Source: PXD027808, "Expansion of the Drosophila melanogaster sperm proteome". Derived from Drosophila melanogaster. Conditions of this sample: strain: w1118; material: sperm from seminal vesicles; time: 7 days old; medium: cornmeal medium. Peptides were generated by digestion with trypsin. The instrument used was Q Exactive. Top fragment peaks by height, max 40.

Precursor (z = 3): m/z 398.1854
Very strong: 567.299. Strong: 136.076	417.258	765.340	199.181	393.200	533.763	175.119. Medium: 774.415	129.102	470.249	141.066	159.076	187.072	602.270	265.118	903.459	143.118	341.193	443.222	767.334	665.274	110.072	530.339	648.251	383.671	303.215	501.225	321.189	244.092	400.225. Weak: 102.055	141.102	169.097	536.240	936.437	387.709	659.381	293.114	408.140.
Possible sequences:
1. ADAGIYTC[Carbamidomethyl]HGK - 0.99
Mods: carbamidomethylation on C8
Theoretical neutral mass: 1191.5343 Da
Explained intensity: 26%
Bond coverage: 5 of 10
Organism: Drosophila melanogaster
Observed mass: 1191.534 Da
Order not shown by the fragments: A1-D2, A3-I5, H9-K11
Peak identities: y(3) at 341.19, y(4) at 501.23, y(5) at 602.27, y(6) at 765.34, b(2) at 187.07, y(1)-H2O at 129.10, a(2) at 159.08, int(DAG) at 244.09, immonium H at 110.07, immonium Y at 136.08
Likely co-fragmented peptide: KYEDEINKR (3+), giving y(1) at 175.12, y(2) at 303.22, y(3) at 417.26, y(4) at 530.34, b(4) at 536.24, y(5) at 659.38, b(5) at 665.27, y(6) at 774.42, y(7) at 903.46